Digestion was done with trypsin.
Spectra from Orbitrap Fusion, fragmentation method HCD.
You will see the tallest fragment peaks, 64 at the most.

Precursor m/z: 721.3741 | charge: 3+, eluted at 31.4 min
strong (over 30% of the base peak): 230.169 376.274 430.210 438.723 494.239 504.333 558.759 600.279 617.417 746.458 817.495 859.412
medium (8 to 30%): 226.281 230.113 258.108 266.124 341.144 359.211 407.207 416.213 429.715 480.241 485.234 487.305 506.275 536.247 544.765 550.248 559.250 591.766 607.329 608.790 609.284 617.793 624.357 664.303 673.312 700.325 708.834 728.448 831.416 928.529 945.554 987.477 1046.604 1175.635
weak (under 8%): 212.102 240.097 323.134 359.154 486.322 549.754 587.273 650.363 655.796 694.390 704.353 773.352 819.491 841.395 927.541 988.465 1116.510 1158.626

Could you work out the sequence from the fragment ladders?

Given a precursor m/z of 721.3741 and a charge of 3+, the neutral mass equals 2161.100 Da.

From the C-terminus, the y series, with water plus one proton (19.018) as its origin:
y1 376.274: +357.256 = K(+229.16)
y2 504.333: +128.059 = Q
y3 617.417: +113.084 = L/I
y4 746.458: +129.041 = E
y5 817.495: +71.037 = A
y6 945.554: +128.059 = Q
y7 1046.604: +101.050 = T
y8 1175.635: +129.031 = E
Between the last y ion and the whole peptide (MH+): 986.47 = a stretch that the mass alone does not identify

From the N-terminus, the b series, with one proton (1.007) as its origin:
b1 359.211: +358.204 = E with the terminal +229.16
b2 506.275: +147.064 = F
b3 607.329: +101.054 = T
b5 859.412: +252.083 = a gap (could be D + H, in either order)
b6 987.477: +128.065 = Q
b7 1116.510: +129.033 = E

Partial sequence: [+229.1629]-EFT[252.083]QETQAELQK[+229.1629]. L = Leu or Ile.

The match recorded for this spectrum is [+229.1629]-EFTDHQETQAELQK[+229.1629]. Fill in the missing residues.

The gap of 252.083 is DH, calculated 252.086.
Whole peptide: calculated 2161.106 Da, measured 2161.100.

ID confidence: 99%
Peak identities: 494.239 [b6 2+], 376.274 [y1], 230.169 [whole tag], 504.333 [y2], 859.412 [b5], 617.417 [y3], 430.210 [b5 2+], 817.495 [y5], 558.759 [b7 2+], 746.458 [y4], 600.279 [b8-H2O 2+], 359.211 [b1], 609.284 [b8 2+], 1046.604 [y7], 945.554 [y6], 831.416 [a5], 230.113 [int. TQ], 673.312 [b9 2+], 928.529 [y6-NH3], 1175.635 [y8], 487.305 [y2-NH3], 341.144 [int. QET-H2O], 506.275 [b2], 258.108 [int. QE], 987.477 [b6], 664.303 [b9-H2O 2+], 607.329 [b3], 485.234 [b6-H2O 2+], 708.834 [b10 2+], 266.124 [int. HQ], 728.448 [y4-H2O], 550.248 [b7-NH3 2+], 700.325 [b10-NH3 2+], 486.322 [y2-H2O], 841.395 [b5-H2O], 1116.510 [b7], 240.097 [int. QE-H2O], 549.754 [b7-H2O 2+], 359.154 [int. QET], 927.541 [y6-H2O], 212.102 [int. TQ-H2O], 773.352 [b11 2+], 1158.626 [y8-NH3]